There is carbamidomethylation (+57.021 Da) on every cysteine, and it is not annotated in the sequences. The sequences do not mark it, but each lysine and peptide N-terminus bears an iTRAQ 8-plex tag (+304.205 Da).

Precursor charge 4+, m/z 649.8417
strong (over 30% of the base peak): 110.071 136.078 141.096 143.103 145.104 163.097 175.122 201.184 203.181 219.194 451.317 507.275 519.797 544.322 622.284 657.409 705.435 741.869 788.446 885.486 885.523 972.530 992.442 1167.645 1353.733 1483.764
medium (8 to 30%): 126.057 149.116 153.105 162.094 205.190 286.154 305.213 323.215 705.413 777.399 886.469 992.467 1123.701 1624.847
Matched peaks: y1 +R = 175.12; y4 +QIQ = 544.32; y5 +L = 657.41; y6 +M = 788.45; y7 +P = 885.49; y8 +S = 972.53; b4++ = 519.80; b5 +E = 1167.65; b7 +GE = 1353.73; b8++ +E = 741.87; b9++ +A = 777.40; b10 +A = 1624.85; y2-NH3 = 286.15; intact tag = 305.21
Suggested sequence: GKEDEGEEAASPMLQIQR
Probability correct: 99%
Chemical formula: C95[13C]14H182N30[15N]2O38S; Error: -1.8 ppm; Cleavages seen: 11 of 17; From protein: AAA+ ATPase domain-containing protein (DYNC1H1, A0ABI7XU61); Residues: 2400-2417; Organism: Felis catus; Measured neutral mass: 2595.338 Da

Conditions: Sample species: Felis catus. Sample details: time: 7 days post-infection. The peptides result from digestion with trypsin. Mass spectrometer: TripleTOF 5600.